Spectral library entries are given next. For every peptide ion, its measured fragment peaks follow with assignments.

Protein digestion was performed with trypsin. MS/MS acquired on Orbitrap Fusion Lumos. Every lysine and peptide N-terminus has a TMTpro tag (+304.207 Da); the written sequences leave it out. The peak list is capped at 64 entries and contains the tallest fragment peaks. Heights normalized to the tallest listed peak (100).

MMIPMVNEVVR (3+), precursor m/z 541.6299
[153.1019, 8.0]; [175.1185, 9.2] <y1+>; [194.6240, 7.9]; [201.1054, 13.1] <internal PM-CO>;
[226.8155, 19.3]; [226.8315, 8.1]; [229.1003, 14.4] <internal PM>; [233.1803, 1.4];
[244.0925, 4.0] <internal NE>; [252.1378, 4.8]; [257.1603, 2.8] <y2-NH3+>; [257.1768, 1.4];
[274.1875, 2.6] <y2+>; [305.2146, 4.5] <whole tag>; [323.2241, 1.9]; [328.1686, 2.6] <internal PMV>;
[343.1606, 8.5] <internal VNE>; [345.1588, 1.4] <internal MVN>; [348.2562, 4.7]; [371.2195, 1.3];
[373.2555, 9.9] <y3+>; [389.2180, 2.0]; [408.2596, 9.8] <a1+>; [435.2504, 3.0];
[436.2540, 66.7] <b1+>; [442.2738, 7.3]; [451.3169, 1.7]; [458.2527, 1.9];
[467.7755, 2.0]; [472.2537, 8.7] <y8++>; [481.7773, 2.4]; [502.2968, 7.2] <y4+>;
[517.2927, 2.3]; [539.2998, 12.0] <a2+>; [546.3215, 3.1]; [566.2908, 6.1];
[567.2945, 100.0] <b2+>; [571.2536, 3.2] <internal PMVNE>; [599.3143, 4.9] <y5-NH3+>; [616.3395, 31.5] <y5+>;
[624.3410, 11.9]; [627.3073, 3.5]; [652.3822, 10.6] <a3+>; [660.3598, 3.6];
[680.3781, 41.6] <b3+>; [698.3863, 2.9] <y6-NH3+>; [715.4095, 43.2] <y6+>; [745.3336, 1.4];
[829.4207, 3.1] <y7-NH3+>; [846.4485, 31.3] <y7+>; [897.4907, 1.6]; [908.1740, 1.5];
[908.4711, 4.8] <b5+>; [926.4744, 2.5] <y8-NH3+>; [943.5010, 56.2] <y8+>; [1033.1289, 1.3];
[1156.0868, 1.8]; [1199.4705, 1.4]
ID confidence: high

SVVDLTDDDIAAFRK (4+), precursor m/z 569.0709
[111.0104, 5.9]; [120.0806, 8.3] <Imm-F>; [136.0752, 5.8]; [172.0717, 6.8];
[225.2205, 5.3]; [226.8218, 100.0]; [233.2830, 4.8]; [243.3869, 5.8];
[255.6368, 5.4]; [284.5396, 4.5]; [319.1409, 9.2]; [346.8697, 4.7];
[392.2467, 11.7] <b1+>; [406.7332, 7.7]; [409.2253, 4.6]; [418.2969, 8.6];
[451.3196, 12.3] <y1+>; [461.3402, 10.0]; [463.3201, 7.0] <a2+>; [476.2616, 6.0];
[477.2648, 7.6]; [491.3174, 18.5] <b2+>; [505.3293, 11.6] <y6++>; [542.2401, 4.9];
[620.3553, 10.7] <y8++>; [677.8638, 11.6] <y9++>; [704.3759, 6.2]; [705.4155, 31.6] <b4+>;
[706.3757, 8.5]; [728.3910, 18.0] <y10++>; [810.4308, 6.3]; [818.4662, 10.2];
[819.4622, 11.0]; [1156.1324, 6.5]; [1297.2841, 5.6]; [1353.0051, 6.2];
[1883.8418, 5.1]
ID confidence: high